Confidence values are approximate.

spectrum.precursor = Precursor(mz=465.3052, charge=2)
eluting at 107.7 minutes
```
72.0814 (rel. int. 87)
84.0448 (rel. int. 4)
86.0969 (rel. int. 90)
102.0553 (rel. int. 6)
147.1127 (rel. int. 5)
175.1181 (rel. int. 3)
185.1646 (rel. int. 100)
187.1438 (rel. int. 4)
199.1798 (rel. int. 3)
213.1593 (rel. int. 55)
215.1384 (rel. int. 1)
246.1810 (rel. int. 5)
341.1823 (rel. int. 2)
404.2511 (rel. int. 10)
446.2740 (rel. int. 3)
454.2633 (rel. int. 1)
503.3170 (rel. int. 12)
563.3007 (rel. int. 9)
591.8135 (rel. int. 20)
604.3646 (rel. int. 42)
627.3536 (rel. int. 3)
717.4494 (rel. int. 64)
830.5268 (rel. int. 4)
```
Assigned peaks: 185.1646: a2, 86.0969: imm L/I, 72.0814: imm V, 717.4494: y7, 213.1593: b2, 604.3646: y6, 503.3170: y5, 404.2511: y4, 147.1127: y1, 246.1810: y2, 187.1438: internal IT-CO, 830.5268: y8, 215.1384: internal IT
ID: VLITVSAVK
Confidence: secure, 99%
Next best: none
Elemental formula: C43H80N10O12
Error: +0.1 ppm
Share of listed intensity explained: 90%
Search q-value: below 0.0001
Organism: Pseudomonas putida
Precursor neutral mass: 928.596 Da

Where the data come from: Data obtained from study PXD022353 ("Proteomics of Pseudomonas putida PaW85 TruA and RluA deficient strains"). Organism(s): Pseudomonas putida KT2440. Sample conditions: strain: PaW85 (KT2440 isogenic); material: whole cells; genotype: rluA deletion; medium: M9 glucose + casamino acids; time: mid-log phase. Cleaved with trypsin. The data come from LTQ Orbitrap XL.